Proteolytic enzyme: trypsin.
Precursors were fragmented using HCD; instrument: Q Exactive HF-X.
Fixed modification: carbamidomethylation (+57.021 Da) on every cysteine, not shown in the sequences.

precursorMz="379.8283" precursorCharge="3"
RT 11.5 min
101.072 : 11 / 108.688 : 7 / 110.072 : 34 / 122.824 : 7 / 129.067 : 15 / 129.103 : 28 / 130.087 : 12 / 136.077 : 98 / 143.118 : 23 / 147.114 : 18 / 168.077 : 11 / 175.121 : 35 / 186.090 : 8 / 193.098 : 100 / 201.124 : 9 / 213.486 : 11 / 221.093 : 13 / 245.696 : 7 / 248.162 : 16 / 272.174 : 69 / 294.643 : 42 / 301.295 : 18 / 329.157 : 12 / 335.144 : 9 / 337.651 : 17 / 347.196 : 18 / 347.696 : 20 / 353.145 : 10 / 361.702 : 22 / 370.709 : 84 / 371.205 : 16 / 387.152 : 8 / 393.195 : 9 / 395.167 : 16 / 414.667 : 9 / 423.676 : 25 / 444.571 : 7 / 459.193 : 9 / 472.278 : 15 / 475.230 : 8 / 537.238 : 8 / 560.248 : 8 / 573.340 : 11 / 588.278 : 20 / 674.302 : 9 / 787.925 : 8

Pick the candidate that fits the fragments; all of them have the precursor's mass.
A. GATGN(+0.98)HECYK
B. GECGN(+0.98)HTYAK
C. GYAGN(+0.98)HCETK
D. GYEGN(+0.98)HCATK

Which one? C, GYAGN(+0.98)HCETK. The b and y ion matches total 2 for A, 1 for B, 9 for C and 4 for D.

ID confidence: confident, 98%
Identified fragments: 147.114 y1, 248.162 y2, 537.238 y4, 674.302 y5, 337.651 y5^2, 395.167 y6^2, 423.676 y7^2, 459.193 y8^2, 221.093 b2, 129.103 y1-H2O, 130.087 y1-NH3, 414.667 y7-H2O^2, 193.098 a2, 110.072 imm. H, 136.077 imm. Y